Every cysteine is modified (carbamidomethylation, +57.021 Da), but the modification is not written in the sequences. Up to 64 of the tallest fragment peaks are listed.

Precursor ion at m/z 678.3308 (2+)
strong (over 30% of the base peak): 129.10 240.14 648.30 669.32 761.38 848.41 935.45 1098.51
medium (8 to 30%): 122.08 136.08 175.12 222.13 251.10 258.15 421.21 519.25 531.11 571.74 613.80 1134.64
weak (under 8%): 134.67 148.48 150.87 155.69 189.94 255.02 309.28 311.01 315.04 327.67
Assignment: [Acetyl]-SKYSSLEQSER
How sure: very strong
Modifications: acetylation on the N-terminus
Intensity explained: 77%
Cleavages seen: 8 of 10
Taxon: Homo sapiens
Order not fixed by the main ion series: Q8-E10
What each peak is: 935.45 -> y8, 1098.51 -> y9, 669.32 -> p-H2O++, 240.14 -> b2-H2O, 848.41 -> y7, 648.30 -> y5, 761.38 -> y6, 421.21 -> b3, 613.80 -> y10++, 136.08 -> imm(Y), 258.15 -> b2, 251.10 -> int(YS), 519.25 -> y4, 175.12 -> y1

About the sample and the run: organism=Homo sapiens. The peptides result from digestion with trypsin. The peptide ions were fragmented by HCD.